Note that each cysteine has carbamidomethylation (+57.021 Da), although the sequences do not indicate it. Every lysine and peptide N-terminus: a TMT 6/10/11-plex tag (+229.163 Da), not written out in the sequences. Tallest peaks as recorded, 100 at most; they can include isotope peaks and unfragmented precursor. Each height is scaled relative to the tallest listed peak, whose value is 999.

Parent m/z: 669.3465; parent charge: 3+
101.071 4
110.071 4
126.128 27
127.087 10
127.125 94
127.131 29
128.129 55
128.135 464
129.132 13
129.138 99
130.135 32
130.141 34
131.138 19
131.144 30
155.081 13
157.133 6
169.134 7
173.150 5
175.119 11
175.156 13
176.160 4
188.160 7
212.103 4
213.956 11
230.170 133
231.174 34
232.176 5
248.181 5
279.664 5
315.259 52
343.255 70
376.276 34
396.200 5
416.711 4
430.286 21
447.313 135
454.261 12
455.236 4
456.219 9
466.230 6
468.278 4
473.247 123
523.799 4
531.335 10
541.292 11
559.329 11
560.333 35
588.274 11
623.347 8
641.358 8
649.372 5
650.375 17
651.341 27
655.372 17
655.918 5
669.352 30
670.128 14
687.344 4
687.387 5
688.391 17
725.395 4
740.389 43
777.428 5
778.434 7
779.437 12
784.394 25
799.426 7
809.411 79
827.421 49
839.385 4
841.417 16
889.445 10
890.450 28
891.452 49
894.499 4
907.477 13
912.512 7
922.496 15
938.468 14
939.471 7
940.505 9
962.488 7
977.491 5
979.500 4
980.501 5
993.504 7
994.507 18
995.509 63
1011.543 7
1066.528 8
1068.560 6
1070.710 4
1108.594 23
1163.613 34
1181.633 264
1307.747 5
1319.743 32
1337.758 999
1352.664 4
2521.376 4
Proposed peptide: SHSQASLAGPGPVDPSNR, probability 99%
Modified residues: only the fixed ones
Molecular formula: C81[13C]4H137N26[15N]O29
Calculated monoisotopic mass: 2005.0180 Da
Precursor error: -0.2 ppm
Explained intensity: 43%
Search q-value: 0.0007
From protein: Cingulin (CGN, Q9P2M7)
Location: 135-152
Protein's organism: Homo sapiens
Order not fixed by the main ion series: S1-H2, Q4-A5, P15-N17
Interpreted peaks: tag reporter (128.135); intact tag (230.170); y4 (473.247); tag reporter (129.138); tag reporter (127.125); b6-H2O (809.411); tag reporter (128.129); b6 (827.421); b5 (740.389); intact tag M+1 (231.174); tag reporter (130.141); tag reporter (130.135); precursor+++ (669.352); tag reporter (131.144); tag reporter (127.131); b4-H2O (651.341); tag reporter (126.128); y7 (784.394); tag reporter (131.138); b8-NH3 (994.507); y8 (841.417); b7-H2O (922.496); y9 (938.468); tag reporter (129.132); b2 (454.261); y1 (175.119); y5 (588.274); b3 (541.292); y4-NH3 (456.219); b7 (940.505); y11 (1066.528); y9 M+1 (939.471); b8 (1011.543); a6 (799.426); a7 (912.512); b9 (1068.560); internal-PGPVD (466.230); intact tag M+2 (232.176); imm(Q) (101.071); imm(H) (110.071); internal-GPG (212.103); y6 (687.344); y4-H2O (455.236)

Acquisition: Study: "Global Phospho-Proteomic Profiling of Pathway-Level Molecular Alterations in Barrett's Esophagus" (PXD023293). The sample was prepared from Homo sapiens. The sample: material: esophageal biopsy; multiplexed: Barrett's esophagus, paired adjacent normal and non-Barrett's control biopsies. Digestion protease: trypsin. The instrument used was Q Exactive HF-X. Peaks come from MaxQuant's processed lists, in which most multiply charged fragments are given as 1+.